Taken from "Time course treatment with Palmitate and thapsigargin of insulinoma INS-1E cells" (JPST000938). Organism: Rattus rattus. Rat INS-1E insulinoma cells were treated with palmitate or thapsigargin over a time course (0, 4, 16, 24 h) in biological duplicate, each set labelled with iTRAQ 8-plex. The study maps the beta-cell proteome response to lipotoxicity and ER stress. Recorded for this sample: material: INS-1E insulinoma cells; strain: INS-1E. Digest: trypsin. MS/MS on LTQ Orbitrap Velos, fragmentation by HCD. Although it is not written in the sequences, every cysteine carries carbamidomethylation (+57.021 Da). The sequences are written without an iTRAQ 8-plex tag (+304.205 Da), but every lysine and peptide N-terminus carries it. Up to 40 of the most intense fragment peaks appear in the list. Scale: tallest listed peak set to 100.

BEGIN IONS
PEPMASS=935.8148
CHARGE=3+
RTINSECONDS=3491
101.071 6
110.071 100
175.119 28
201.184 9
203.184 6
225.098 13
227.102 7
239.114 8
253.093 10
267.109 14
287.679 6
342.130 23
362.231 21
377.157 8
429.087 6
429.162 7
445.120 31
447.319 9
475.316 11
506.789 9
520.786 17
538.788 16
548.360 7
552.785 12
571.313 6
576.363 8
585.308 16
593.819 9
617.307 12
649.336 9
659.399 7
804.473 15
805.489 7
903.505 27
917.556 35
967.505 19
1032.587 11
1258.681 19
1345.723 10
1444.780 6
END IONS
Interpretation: GLTM[+31.9898]LDHEQVSPEDLGAQFLIR, strong, 90%
Modifications: dioxidation on M4; Matched intensity: 71%; Stretches of unproven order: M4-D6, P12-E13, G16-Q18, F19-I21
Peak assignments:
  175.119 y1
  548.360 y4
  804.473 y7
  917.556 y8
  1032.587 y9
  1258.681 y11
  1345.723 y12
  1444.780 y13
  362.231 b1
  475.316 b2
  576.363 b3
  967.505 b6
  552.785 b7²⁺
  617.307 b8²⁺
  659.399 y5-NH3
  447.319 a2
  225.098 int(DH-CO)
  227.102 int(PE)
  239.114 int(HE-CO)
  253.093 int(DH)
  267.109 int(HE)
  342.130 int(PED)
  429.162 int(SPED)
  101.071 imm. Q
  110.071 imm. H
  805.489 y7 M+1